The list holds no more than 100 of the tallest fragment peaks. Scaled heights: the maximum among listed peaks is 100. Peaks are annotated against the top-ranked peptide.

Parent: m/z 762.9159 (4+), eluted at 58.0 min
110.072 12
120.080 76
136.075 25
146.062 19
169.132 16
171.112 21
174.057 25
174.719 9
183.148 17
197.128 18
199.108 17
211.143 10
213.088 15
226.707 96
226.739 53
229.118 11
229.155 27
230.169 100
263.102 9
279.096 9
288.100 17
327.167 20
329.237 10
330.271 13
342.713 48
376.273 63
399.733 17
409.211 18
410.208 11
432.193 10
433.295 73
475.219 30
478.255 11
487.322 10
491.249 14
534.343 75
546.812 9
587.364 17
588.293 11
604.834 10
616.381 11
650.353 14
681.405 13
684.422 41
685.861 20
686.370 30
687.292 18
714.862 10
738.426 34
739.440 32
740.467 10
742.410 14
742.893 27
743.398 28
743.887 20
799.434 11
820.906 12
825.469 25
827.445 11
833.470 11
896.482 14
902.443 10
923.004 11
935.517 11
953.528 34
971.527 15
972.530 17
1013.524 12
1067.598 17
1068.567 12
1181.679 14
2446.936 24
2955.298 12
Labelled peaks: 376.273 -> y1 +K[+229.1629], 433.295 -> y2 +G, 534.343 -> y3 +T, 681.405 -> y4 +F, 738.426 -> y5 +G, 825.469 -> y6 +S, 896.482 -> y7 +A, 953.528 -> y8 +G, 174.057 -> b1 +[+42.0106]-M, 288.100 -> b2 +N, 971.527 -> b6, 1068.567 -> b7 +P, 935.517 -> b14 2+, 820.906 -> b12-NH3 2+, 146.062 -> a1, 327.167 -> internal PTQ, 409.211 -> internal PDPV, 475.219 -> internal DPVY, 491.249 -> internal VYDI, 587.364 -> internal TQK[+229.1629], 588.293 -> internal PVYDI, 684.422 -> internal PTQK[+229.1629], 687.292 -> internal PDPVYD, 120.080 -> Imm-F, 136.075 -> Imm-Y, 230.169 -> cleaved tag, 410.208 -> internal PDPV isotope, 739.440 -> y5 isotope, 972.530 -> b6 isotope
Call: [+42.0106]-MNPTQK[+229.1629]PDPVYDIVILGASGFTGK[+229.1629]
Probability correct: 99%
PTMs: acetylation on the N-terminus, a TMT 6/10/11-plex tag on K6 and a TMT 6/10/11-plex tag on K24
Molecular formula: C133[13C]8H224N30[15N]2O40S
Matched intensity: 52%

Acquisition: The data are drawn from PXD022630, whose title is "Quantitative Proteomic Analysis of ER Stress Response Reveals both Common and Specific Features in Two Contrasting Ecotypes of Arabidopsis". The sample was prepared from Arabidopsis thaliana. Experimental condition: material: whole seedlings. Protein cleavage by trypsin. Instrument: Q Exactive; fragmentation: HCD.